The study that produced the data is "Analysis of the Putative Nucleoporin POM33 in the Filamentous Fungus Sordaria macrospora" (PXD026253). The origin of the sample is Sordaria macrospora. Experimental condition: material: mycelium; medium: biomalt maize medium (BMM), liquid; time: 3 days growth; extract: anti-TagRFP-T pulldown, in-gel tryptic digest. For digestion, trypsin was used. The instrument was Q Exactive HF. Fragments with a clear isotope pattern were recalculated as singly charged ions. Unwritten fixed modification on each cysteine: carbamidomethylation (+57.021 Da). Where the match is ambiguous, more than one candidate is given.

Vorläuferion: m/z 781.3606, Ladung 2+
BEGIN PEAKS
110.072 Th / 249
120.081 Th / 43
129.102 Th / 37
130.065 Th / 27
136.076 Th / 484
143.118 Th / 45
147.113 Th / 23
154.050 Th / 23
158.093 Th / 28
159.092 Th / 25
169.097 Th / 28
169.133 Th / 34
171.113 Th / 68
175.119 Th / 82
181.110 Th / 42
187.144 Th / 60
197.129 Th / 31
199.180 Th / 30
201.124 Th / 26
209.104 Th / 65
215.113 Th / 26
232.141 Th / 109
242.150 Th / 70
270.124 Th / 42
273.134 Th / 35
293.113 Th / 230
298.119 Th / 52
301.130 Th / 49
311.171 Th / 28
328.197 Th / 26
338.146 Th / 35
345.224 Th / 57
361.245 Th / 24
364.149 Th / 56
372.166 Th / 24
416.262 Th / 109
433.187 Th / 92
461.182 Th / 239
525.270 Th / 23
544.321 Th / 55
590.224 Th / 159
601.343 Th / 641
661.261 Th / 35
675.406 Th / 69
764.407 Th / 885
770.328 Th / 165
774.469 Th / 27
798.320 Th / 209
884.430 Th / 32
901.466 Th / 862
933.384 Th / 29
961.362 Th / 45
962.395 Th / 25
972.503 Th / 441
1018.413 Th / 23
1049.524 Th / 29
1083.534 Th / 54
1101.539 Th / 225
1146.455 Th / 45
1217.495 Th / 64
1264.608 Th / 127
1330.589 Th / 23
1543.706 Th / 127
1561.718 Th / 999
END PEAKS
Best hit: (-17.03)-QWYEAHYGQALGR (near certain, 99%)
Chemical formula: C72H96N20O20 | Mass error: -2.8 ppm | Source protein: 40S ribosomal protein S8 (SMACR_06264, A0A8S8ZEW7) | Taxon: Sordaria macrospora | Measured neutral mass: 1560.707 Da
Interpreted peaks:
BEGIN PEAKS
110.072 Th / 249 = imm(H)
120.081 Th / 43 = none
129.102 Th / 37 = none
130.065 Th / 27 = none
136.076 Th / 484 = imm(Y)
143.118 Th / 45 = int LG-CO
147.113 Th / 23 = none
154.050 Th / 23 = none
158.093 Th / 28 = y1-NH3
159.092 Th / 25 = imm(W)
169.097 Th / 28 = none
169.133 Th / 34 = none
171.113 Th / 68 = int LG
175.119 Th / 82 = y1
181.110 Th / 42 = int AH-CO
187.144 Th / 60 = none
197.129 Th / 31 = none
199.180 Th / 30 = none
201.124 Th / 26 = none
209.104 Th / 65 = int AH
215.113 Th / 26 = y2-NH3
232.141 Th / 109 = y2
242.150 Th / 70 = int ALG
270.124 Th / 42 = a2
273.134 Th / 35 = int HY-CO
293.113 Th / 230 = int YE
298.119 Th / 52 = b2
301.130 Th / 49 = int HY
311.171 Th / 28 = none
328.197 Th / 26 = y3-NH3
338.146 Th / 35 = int EAH
345.224 Th / 57 = y3
361.245 Th / 24 = none
364.149 Th / 56 = int YEA
372.166 Th / 24 = int AHY
416.262 Th / 109 = y4
433.187 Th / 92 = a3
461.182 Th / 239 = b3
525.270 Th / 23 = none
544.321 Th / 55 = y5
590.224 Th / 159 = b4
601.343 Th / 641 = y6
661.261 Th / 35 = b5
675.406 Th / 69 = none
764.407 Th / 885 = y7
770.328 Th / 165 = a6
774.469 Th / 27 = none
798.320 Th / 209 = b6
884.430 Th / 32 = y8-NH3
901.466 Th / 862 = y8
933.384 Th / 29 = none
961.362 Th / 45 = none
962.395 Th / 25 = none
972.503 Th / 441 = y9
1018.413 Th / 23 = b8
1049.524 Th / 29 = none
1083.534 Th / 54 = y10-H2O
1101.539 Th / 225 = y10
1146.455 Th / 45 = b9
1217.495 Th / 64 = b10
1264.608 Th / 127 = y11
1330.589 Th / 23 = b11
1543.706 Th / 127 = none
1561.718 Th / 999 = precursor
END PEAKS